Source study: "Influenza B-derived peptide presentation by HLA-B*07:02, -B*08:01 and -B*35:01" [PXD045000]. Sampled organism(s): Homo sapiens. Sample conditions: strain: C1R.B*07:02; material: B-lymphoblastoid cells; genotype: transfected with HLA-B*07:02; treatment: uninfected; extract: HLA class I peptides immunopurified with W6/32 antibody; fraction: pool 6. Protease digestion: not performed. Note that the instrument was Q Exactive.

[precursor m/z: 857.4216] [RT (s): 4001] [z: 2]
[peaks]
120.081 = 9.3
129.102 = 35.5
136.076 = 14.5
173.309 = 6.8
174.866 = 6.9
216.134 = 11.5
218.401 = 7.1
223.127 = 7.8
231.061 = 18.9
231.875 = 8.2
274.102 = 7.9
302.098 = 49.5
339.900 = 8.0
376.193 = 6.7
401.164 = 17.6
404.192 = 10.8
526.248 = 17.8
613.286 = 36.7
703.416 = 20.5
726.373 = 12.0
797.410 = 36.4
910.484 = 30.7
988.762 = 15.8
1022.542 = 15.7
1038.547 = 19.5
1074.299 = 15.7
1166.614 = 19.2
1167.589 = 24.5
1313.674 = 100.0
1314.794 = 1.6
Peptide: DDAVFQQIALSYSKE (confident, 99%)
Modifications: none; Elemental formula: C76H116N18O27; Theoretical neutral mass: 1712.8257 Da; Explained intensity: 70%; From protein: Carboxypeptidase D (CPD, O75976); Residues: 696-710; Neutral mass: 1712.829 Da; Order not shown by the fragments: Y12-E15
Interpreted peaks: y4 = 526.25 | y5 = 613.29 | y6 = 726.37 | y7 = 797.41 | y8 = 910.48 | y9 = 1038.55 | y10 = 1166.61 | y11 = 1313.67 | b2 = 231.06 | b3 = 302.10 | b4 = 401.16 | a3 = 274.10 | internal SK = 216.13 | internal FQQ = 404.19 | F immonium = 120.08 | Y immonium = 136.08